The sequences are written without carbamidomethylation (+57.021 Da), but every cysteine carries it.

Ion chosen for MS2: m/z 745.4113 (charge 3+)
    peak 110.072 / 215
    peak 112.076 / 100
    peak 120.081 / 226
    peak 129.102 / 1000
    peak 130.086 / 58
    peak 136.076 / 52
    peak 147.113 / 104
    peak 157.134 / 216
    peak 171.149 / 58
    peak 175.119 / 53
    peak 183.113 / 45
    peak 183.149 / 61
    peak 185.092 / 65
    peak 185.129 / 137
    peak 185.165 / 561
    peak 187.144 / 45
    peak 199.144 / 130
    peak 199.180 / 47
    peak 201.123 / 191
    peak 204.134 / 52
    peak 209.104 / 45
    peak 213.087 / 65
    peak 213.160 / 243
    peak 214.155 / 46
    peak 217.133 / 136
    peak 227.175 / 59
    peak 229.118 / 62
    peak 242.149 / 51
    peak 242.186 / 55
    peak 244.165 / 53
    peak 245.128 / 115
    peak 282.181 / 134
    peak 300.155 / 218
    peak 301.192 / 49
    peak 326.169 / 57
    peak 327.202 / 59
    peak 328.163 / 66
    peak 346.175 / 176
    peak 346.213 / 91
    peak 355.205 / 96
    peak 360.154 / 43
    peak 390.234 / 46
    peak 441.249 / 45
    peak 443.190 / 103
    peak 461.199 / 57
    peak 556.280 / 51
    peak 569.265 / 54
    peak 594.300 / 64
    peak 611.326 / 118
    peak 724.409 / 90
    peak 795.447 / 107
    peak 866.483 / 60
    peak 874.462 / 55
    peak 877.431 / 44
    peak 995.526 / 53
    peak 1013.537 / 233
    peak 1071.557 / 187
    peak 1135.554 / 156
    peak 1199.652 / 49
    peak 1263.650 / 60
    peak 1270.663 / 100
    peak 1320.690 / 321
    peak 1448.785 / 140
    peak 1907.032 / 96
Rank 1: VLDPFTIKPLDEAAIQQHAK - 0.99
Precursor error: +0.6 ppm; Explained intensity: 54%; Bond coverage: 11 of 19; Measured neutral mass: 2233.212 Da; Residues the ladder does not order: V1-L2, P4-I7, P9-D11, H18-A19
What each peak is: y1 +K (147.113) | y3 +HA (355.205) | y5 +QQ (611.326) | y6 +I (724.409) | y7 +A (795.447) | y8 +A (866.483) | y9 +E (995.526) | y12 +PLD (1320.690) | y13 +K (1448.785) | y17 (1907.032) | b2 +VL (213.160) | y1-H2O (129.102) | y1-NH3 (130.086) | y2-NH3 (201.123) | y5-NH3 (594.300) | a2 (185.165) | int. LDP (326.169) | int. PFT-H2O (328.163) | int. PFT (346.175) | int. DPF (360.154) | int. DPFT (461.199) | imm H (110.072) | imm F (120.081)

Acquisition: Organisms in this study: Spodoptera frugiperda and Trichoplusia ni. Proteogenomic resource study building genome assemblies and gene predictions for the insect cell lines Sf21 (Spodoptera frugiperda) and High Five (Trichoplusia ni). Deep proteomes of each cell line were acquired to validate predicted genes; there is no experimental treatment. The sample: strain: Sf21; material: cells; extract: tryptic peptides, high pH reversed-phase prefractionated; method: MaxQuant Andromeda peak list, HCD FTMS. Proteolysis was carried out with trypsin. These are deconvoluted peaks, so an ion of higher charge, the precursor included, can appear at its 1+ m/z.